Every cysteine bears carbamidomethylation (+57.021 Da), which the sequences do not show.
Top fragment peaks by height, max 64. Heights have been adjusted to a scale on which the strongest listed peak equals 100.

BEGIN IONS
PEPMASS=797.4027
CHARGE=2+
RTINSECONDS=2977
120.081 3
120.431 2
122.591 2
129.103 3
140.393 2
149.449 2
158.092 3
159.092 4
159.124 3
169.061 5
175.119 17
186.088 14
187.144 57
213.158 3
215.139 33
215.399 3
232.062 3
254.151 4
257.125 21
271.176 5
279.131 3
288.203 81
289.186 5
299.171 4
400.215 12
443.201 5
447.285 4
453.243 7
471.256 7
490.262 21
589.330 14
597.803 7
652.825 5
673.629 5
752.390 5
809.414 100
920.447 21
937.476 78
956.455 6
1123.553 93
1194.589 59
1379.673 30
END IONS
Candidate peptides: {"TLGQAWQGYVSDIR": 0.99}
PTMs: none; Chemical formula: C71H108N20O22; Monoisotopic mass: 1592.7947 Da; Error: -2.4 ppm; Cleavages seen: 10 of 13; Source protein: DNA fragmentation factor subunit beta (DFFB, O76075); Organism: Homo sapiens; Observed mass: 1592.791 Da; Order not shown by the fragments: T1-L2, G3-Q4, S11-D12
Marked peaks: y1-NH3 158.092, Imm-W 159.092, y1 175.119, GQ internal 186.088, a2 187.144, b2 215.139, b3-H2O 254.151, GQA internal 257.125, y2-NH3 271.176, y2 288.203, LGQ internal 299.171, b4 400.215, GQAW internal 443.201, b5-H2O 453.243, b5 471.256, y4 490.262, y5 589.330, y10++ 597.803, y11-H2O++ 652.825, y6 752.390, y7 809.414, y8-NH3 920.447, y8 937.476, y9 1123.553, y10 1194.589, y12 1379.673

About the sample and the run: Species: Homo sapiens. The fragmentation method was HCD.